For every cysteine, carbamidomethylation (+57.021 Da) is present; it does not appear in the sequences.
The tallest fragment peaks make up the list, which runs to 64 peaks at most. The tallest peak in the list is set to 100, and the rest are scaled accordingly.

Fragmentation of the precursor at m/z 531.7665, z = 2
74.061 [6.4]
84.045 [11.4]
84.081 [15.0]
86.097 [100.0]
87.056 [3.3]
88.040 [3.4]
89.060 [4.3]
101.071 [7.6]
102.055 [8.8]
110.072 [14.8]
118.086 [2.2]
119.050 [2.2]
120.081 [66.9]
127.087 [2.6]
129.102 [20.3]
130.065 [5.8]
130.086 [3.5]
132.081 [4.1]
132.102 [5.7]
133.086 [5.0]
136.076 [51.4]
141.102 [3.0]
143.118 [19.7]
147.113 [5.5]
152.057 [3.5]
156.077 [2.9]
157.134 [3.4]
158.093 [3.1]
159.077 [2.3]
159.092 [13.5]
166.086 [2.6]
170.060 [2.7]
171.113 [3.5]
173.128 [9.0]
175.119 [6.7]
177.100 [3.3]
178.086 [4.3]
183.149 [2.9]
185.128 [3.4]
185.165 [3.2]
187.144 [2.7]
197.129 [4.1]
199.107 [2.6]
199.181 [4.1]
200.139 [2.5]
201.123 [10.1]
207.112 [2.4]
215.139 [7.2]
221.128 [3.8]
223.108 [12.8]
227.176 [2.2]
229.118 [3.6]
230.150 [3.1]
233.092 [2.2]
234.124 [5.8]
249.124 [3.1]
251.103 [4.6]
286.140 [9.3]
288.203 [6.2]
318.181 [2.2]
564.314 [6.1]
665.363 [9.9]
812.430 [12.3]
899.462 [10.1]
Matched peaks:
mz,ion
175.119,y1+ +R
288.203,y2+ +L
564.314,y4+ +FE
665.363,y5+ +T
812.430,y6+ +F
899.462,y7+ +S
251.103,b2+ +YS
158.093,y1-NH3+
233.092,b2-H2O+
223.108,a2+
221.128,internal FT-CO
249.124,internal FT
74.061,immonium T
84.045,immonium E-H2O
86.097,immonium L/I
102.055,immonium E
120.081,immonium F
136.076,immonium Y
Putative peptide: YSFTFELR, 0.99
Modifications: none
Chemical formula: C51H71N11O14
Theoretical neutral mass: 1061.5182 Da
Precursor error: +0.2 ppm
Bond coverage: 6 of 7
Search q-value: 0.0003
Observed mass: 1061.518 Da

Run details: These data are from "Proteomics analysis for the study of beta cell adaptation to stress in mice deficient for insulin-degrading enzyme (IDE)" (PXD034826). Sample source (organism): Mus musculus. Recorded for this sample: strain: NOD; material: pancreatic islets. The digest was prepared with trypsin. Analysis was carried out on timsTOF. These are deconvoluted peaks, so an ion of higher charge, the precursor included, can appear at its 1+ m/z.